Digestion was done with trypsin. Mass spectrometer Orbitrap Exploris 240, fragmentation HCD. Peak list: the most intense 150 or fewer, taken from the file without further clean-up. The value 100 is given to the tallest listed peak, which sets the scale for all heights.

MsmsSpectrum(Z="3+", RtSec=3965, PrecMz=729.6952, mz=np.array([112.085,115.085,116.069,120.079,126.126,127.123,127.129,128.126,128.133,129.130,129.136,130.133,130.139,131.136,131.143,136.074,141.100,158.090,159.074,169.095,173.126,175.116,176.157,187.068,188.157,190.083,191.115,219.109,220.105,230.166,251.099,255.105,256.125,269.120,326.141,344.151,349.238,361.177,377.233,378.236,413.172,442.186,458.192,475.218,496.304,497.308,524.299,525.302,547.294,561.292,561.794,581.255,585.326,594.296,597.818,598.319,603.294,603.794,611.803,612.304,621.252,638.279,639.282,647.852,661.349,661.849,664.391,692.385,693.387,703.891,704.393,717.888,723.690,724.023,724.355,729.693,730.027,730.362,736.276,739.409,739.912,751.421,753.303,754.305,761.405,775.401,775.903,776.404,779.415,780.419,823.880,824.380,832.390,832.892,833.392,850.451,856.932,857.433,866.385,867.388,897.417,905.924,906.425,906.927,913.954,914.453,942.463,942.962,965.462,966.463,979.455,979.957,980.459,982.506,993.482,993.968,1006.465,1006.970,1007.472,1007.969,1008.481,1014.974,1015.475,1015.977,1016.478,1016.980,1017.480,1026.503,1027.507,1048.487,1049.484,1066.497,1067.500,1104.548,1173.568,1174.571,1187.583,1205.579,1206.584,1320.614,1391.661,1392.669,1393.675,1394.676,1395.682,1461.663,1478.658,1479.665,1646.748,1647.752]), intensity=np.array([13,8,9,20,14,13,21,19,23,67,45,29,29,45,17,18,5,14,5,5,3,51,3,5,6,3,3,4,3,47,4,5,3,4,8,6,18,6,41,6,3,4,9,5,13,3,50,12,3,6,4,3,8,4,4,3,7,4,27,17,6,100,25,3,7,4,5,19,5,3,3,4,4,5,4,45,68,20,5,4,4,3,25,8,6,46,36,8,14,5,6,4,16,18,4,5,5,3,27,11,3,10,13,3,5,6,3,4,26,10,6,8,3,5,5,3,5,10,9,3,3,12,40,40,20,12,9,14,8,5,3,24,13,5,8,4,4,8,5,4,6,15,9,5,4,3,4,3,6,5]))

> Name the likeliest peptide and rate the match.
[+229.1629]-FFPASADRTVIDYNGER, probability 99%

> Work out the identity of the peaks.
638.279 (y5) | 730.027 (precursor+++ 13C) | 129.130 (reporter ion) | 175.116 (y1) | 524.299 (b2) | 230.166 (cleaved tag) | 775.401 (b12++) | 131.136 (reporter ion) | 129.136 (reporter ion) | 729.693 (precursor+++) | 377.233 (b1) | 775.903 (b12++ 13C) | 130.133 (reporter ion) | 130.139 (reporter ion) | 866.385 (y7) | 611.803 (y10++) | 639.282 (y5 13C) | 753.303 (y6) | 1066.497 (y9) | 128.133 (reporter ion) | 127.129 (reporter ion) | 120.079 (imm. F) | 730.362 (precursor+++ 13C2) | 128.126 (reporter ion) | 692.385 (b4) | 136.074 (imm. Y) | 349.238 (a1) | 832.892 (y15++ 13C) | 612.304 (y10++ 13C) | 131.143 (reporter ion) | 832.390 (y15++) | 779.415 (b5) | 158.090 (y1-NH3) | 126.126 (reporter ion) | 127.123 (reporter ion) | 112.085 (imm. R-NH3) | 496.304 (a2) | 1067.500 (y9 13C) | 906.425 (y16++ 13C) | 525.302 (b2 13C) | 867.388 (y7 13C) | 905.924 (y16++) | 458.192 (y4-NH3) | 776.404 (b12++ 13C2) | 1205.579 (y10-NH3) | 754.305 (y6 13C) | 661.349 (b10++) | 603.294 (y10-NH3++) | 761.405 (b5-H2O) | 621.252 (y5-NH3) | 361.177 (y3) | 561.292 (b8++) | 914.453 (b14++ 13C) | 344.151 (y3-NH3) | 823.880 (y15-NH3++) | 378.236 (b1 13C) | 1646.748 (y15-NH3) | 850.451 (b6) | 693.387 (b4 13C) | 159.074 (int. AS) | 1048.487 (y9-H2O) | 169.095 (int. PA) | 1206.584 (y10-NH3 13C) | 1104.548 (b8-NH3) | 913.954 (b14++) | 724.023 (precursor-H2O+++ 13C) | 187.068 (int. AD) | 1647.752 (y15-NH3 13C) | 780.419 (b5 13C) | 475.218 (y4) | 141.100 (int. PA-CO) | 664.391 (a4) | 856.932 (b13++) | 736.276 (y6-NH3) | 723.690 (precursor-H2O+++) | 717.888 (b11++) | 1478.658 (y13-NH3) | 942.962 (b15++ 13C) | 661.849 (b10++ 13C) | 442.186 (int. PASAD) | 724.355 (precursor-H2O+++ 13C2) | 833.392 (y15++ 13C2) | 603.794 (y10-NH3++ 13C) | 561.794 (b8++ 13C) | 824.380 (y15-NH3++ 13C) | 857.433 (b13++ 13C) | 751.421 (a5) | 1479.665 (y13-NH3 13C) | 497.308 (a2 13C) | 906.927 (y16++ 13C2) | 897.417 (y16-NH3++) | 942.463 (b15++) | 1049.484 (y9-H2O 13C) | 256.125 (int. PAS)

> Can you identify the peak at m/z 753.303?
m/z 753.303: y6, the last 6 residues (DYNGER), charge 1+.

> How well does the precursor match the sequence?
That is an error of -14.7 ppm, since the calculated m/z is 729.7059.

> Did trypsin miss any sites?
Missed sites: 1, after R8.